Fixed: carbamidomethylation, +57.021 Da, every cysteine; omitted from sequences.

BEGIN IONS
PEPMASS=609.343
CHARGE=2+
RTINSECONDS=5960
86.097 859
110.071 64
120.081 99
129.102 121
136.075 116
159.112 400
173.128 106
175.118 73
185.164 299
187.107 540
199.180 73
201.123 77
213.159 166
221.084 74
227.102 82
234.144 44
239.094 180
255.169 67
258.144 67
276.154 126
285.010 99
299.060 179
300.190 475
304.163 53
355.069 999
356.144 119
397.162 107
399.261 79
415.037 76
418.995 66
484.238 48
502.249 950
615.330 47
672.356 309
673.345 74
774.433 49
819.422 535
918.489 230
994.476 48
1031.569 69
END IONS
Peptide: SVIVFGIPEEK
Posterior probability: 99%
Elemental formula: C57H92N12O17 | Monoisotopic mass: 1216.6703 Da | Cleavages seen: 7 of 10 | Protein match: Delta-aminolevulinic acid dehydratase (BATR1942_11835, A0ABN3ZBG2) | Taxon: Bacillus atrophaeus | Precursor neutral mass: 1216.671 Da
Fragment matches: {"imm L/I": 86.10, "imm F": 120.08, "y1-H2O": 129.10, "a2": 159.11, "internal VI-CO": 185.16, "b2": 187.11, "internal VI": 213.16, "internal PE": 227.10, "y2-H2O": 258.14, "y2": 276.15, "b3": 300.19, "internal VFG": 304.16, "internal PEE": 356.14, "b4": 399.26, "y4-H2O": 484.24, "y4": 502.25, "y5": 615.33, "y6": 672.36, "y7": 819.42, "y8": 918.49, "y9": 1031.57}

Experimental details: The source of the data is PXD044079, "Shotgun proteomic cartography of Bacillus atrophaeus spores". The sample originates from Bacillus atrophaeus ATCC 9372. Sample details: strain: ATCC 9372; material: spores; extract: SDS-PAGE single band, trypsin digest. Digestion was done with trypsin. Instrument used: Q Exactive HF.